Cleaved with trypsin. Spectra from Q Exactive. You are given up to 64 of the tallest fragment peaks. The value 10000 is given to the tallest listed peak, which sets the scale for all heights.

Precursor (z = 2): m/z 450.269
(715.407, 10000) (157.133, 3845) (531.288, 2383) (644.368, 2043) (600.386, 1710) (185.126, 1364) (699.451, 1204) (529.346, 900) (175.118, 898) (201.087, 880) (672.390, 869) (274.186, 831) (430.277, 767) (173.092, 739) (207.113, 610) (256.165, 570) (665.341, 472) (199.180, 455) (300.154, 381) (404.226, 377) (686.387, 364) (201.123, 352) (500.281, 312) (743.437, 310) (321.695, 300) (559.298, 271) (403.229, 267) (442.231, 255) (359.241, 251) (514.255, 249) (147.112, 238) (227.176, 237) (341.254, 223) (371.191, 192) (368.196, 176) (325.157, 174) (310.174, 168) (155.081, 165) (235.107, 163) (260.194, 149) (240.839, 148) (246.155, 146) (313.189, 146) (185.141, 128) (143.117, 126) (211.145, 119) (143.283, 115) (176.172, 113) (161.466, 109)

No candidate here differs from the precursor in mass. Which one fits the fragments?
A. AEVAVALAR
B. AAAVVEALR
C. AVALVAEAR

AEVAVALAR, option A. Matches (b and y ions) = 10 for A, 3 for B and 2 for C.

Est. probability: 0.98
Ion assignments: {"173.092": "a2", "175.118": "y1", "201.087": "b2", "246.155": "y2", "300.154": "b3", "359.241": "y3", "371.191": "b4", "430.277": "y4", "529.346": "y5", "600.386": "y6", "699.451": "y7"}
Further peaks fit a co-eluting peptide: AIALQEVR/2 at m/z 450.27, with b2 185.126, b3 256.165, y2 274.186, y3 403.229, y4 531.288, y5 644.368, y6 715.407